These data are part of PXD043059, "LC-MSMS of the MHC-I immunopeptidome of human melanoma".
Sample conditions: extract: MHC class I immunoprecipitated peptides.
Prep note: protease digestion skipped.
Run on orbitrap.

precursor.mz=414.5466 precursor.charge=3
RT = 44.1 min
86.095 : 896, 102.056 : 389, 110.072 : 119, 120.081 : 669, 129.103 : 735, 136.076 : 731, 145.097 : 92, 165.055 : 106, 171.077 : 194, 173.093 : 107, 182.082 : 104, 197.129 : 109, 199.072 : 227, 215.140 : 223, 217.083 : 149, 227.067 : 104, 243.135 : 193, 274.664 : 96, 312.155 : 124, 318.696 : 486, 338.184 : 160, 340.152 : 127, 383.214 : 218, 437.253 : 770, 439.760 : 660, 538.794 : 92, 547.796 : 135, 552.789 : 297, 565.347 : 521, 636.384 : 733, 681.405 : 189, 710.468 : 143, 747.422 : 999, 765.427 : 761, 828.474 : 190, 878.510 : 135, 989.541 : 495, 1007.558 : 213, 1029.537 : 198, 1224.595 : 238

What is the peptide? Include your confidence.
M[+15.9949]SEIEAKVRY, 99%

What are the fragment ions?
y1 = 182.082; y2 = 338.184; y3 = 437.253; y4 = 565.347; y5 = 636.384; y5 2+ = 318.696; y6 = 765.427; y6 2+ = 383.214; y7 = 878.510; y7 2+ = 439.760; y8 = 1007.558; y9 2+ = 547.796; y4-NH3 2+ = 274.664; y6-H2O = 747.422; y8-H2O = 989.541; y9-H2O 2+ = 538.794; b2-CH4SO = 171.077; int SE-H2O = 199.072; int EI-CO = 215.140; int SE = 217.083; int EI = 243.135; L/I immonium = 86.095; E immonium = 102.056; Y immonium = 136.076

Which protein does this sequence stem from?
Talin-1 (TLN1, Q9Y490), residues 289 to 298.

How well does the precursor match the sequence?
Using the theoretical m/z of 414.5447, one obtains an error of +4.7 ppm.

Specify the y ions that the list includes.
y1, y2, y3, y4, y5, y6, y7, y8 and y9.

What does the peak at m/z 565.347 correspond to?
The identity of the m/z 565.347 peak is y4: the last 4 residues (KVRY), charge 1+.